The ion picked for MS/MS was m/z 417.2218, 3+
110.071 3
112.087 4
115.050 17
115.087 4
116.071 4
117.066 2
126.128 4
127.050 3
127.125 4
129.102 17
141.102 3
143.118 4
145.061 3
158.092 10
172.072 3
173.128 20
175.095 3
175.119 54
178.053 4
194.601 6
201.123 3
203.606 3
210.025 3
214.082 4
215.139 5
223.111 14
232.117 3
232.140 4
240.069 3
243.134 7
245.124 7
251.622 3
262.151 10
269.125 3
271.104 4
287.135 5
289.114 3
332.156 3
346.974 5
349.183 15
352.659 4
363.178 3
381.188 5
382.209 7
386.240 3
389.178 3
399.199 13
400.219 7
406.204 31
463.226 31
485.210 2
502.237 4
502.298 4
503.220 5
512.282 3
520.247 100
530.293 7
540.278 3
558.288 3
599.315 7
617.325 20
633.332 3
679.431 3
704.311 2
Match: SIKGSSGLGGGSSR
Probability correct: 0.95
Not ruled out: none close
Mods: none
Formula: C49H88N18O20
Precursor mass error: +1.1 ppm
Intensity explained: 72%
Backbone bonds with an ion: 9 of 13
Cleavage: one end was not made by the enzyme
Order taken from the database: S1-I2, K3-G4, S5-G7
Interpreted peaks: 112.087 immonium R-NH3, 115.050 int GG, 117.066 int GS-CO, 127.050 int GS-H2O, 145.061 int GS, 158.092 y1-NH3, 172.072 int GGG, 173.128 a2, 175.095 y3++, 175.119 y1, 194.601 y4-H2O++, 201.123 b2, 203.606 y4++, 223.111 y5-H2O++, 232.117 y5++, 245.124 y2-NH3, 251.622 y6-H2O++, 262.151 y2, 289.114 int GSSG, 332.156 y3-NH3, 349.183 y3, 386.240 b4, 389.178 y4-NH3, 406.204 y4, 463.226 y5, 502.237 y6-H2O, 503.220 y6-NH3, 520.247 y6, 599.315 b7-H2O, 617.325 b7, 633.332 y7

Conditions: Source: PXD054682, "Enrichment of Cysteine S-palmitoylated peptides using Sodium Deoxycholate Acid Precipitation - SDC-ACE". Species in the dataset: Acyrthosiphon pisum and Mus musculus. The sample: material: tissue membrane protein fraction (pooled TMT mix of six tissues); tmt channels: kidney, heart, brain, liver, brown adipose tissue, white adipose tissue (2 replicates each), tissue mixture; extract: SDC-ACE enriched de-palmitoylated peptides; method: TMTpro labelling, high pH RP fractionation, Orbitrap Exploris 480, HCD; fraction: high pH fraction 02. The protease here was trypsin. Fragmentation by HCD.